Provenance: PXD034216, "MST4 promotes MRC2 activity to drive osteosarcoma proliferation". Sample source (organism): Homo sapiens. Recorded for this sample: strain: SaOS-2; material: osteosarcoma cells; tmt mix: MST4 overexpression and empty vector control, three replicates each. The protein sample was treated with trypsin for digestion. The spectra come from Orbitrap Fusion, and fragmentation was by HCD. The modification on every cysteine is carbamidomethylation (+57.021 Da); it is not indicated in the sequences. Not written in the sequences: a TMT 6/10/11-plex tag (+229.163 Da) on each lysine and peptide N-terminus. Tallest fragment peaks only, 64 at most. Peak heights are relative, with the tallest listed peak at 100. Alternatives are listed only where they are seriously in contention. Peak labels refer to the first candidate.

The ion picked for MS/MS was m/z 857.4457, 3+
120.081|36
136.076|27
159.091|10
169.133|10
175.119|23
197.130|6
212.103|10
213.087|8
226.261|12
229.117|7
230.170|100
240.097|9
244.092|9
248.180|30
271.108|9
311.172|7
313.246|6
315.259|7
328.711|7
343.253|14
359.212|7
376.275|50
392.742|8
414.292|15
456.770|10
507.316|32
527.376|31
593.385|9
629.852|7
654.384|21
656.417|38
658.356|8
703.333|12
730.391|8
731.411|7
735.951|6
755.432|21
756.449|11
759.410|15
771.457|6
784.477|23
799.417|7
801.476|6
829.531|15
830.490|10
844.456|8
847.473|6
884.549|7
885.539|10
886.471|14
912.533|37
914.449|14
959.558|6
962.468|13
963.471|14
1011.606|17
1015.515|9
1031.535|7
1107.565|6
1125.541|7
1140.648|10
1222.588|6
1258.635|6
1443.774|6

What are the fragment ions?
F immonium = 120.081 | VE internal = 229.117 | intact tag = 230.170 | NE internal = 244.092 | a(1) = 315.259 | b(1) = 343.253 | y(1) = 376.275 | b(2) = 414.292 | y(2) = 507.316 | b(3) = 527.376 | y(3) = 654.384 | b(4) = 656.417 | y(4) = 755.432 | b(5) = 784.477 | y(5) = 886.471 | b(6) = 912.533 | b(7) = 1011.606 | y(6) = 1015.515 | b(8) = 1140.648

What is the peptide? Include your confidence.
LALEQQVETANEEMTFMK [0.99]